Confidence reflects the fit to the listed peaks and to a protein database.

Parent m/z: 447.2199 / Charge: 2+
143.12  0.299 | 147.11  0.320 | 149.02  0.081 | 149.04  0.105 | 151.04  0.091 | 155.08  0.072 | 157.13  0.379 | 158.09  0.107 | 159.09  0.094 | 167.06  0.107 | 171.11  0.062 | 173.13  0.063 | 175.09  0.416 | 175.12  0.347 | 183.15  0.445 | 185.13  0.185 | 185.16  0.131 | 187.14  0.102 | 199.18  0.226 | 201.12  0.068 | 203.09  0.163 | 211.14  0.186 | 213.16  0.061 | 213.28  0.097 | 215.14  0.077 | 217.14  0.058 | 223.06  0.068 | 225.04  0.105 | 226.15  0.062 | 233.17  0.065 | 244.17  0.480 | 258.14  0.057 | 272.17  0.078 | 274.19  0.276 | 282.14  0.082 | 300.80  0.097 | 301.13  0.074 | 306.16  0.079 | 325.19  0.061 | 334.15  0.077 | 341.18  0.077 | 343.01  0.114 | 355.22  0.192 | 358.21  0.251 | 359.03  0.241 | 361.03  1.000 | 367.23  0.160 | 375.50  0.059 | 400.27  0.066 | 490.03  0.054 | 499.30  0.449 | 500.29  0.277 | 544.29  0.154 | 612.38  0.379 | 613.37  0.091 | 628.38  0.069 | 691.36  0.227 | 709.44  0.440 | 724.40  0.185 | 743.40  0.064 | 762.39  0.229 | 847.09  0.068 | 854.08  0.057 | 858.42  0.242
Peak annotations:
  147.11 y1
  159.09 W immonium
  175.09 a2
  203.09 b2
  226.15 y2-H2O
  244.17 y2
  341.18 y3-NH3
  358.21 y3
  544.29 y4
  691.36 y5
  762.39 y6
Potential peptides:
- MAFWNPK (99%)
Modifications: none; Bond coverage: 6 of 6; Observed mass: 892.425 Da; Order not fixed by the main ion series: none

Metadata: Organism of origin: Rattus norvegicus. Conditions of this sample: strain: Sprague-Dawley; material: liver; treatment: none (standard diet alone); dose: 0 mg/kg body weight; medium: standard diet; time: 12 weeks. The proteins were cleaved with trypsin. The instrument in this experiment was Q Exactive; ions were fragmented by HCD.